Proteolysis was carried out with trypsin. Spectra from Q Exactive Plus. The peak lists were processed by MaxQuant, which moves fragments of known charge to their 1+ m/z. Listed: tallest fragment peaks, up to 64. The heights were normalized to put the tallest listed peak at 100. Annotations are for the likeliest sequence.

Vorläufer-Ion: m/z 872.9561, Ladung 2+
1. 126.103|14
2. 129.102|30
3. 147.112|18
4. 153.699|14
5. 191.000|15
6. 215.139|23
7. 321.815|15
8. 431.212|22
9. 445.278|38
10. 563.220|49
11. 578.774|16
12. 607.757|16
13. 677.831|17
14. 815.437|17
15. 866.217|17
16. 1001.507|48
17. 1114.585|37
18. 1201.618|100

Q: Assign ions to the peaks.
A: 129.102 (y1-H2O+) | 147.112 (y1+) | 215.139 (b2+) | 431.212 (b4+) | 445.278 (y4+) | 815.437 (y7+) | 1001.507 (y9+) | 1114.585 (y10+) | 1201.618 (y11+)

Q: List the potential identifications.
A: LTSELSLDANQQAQVK
Probability: 99%
Other candidates: none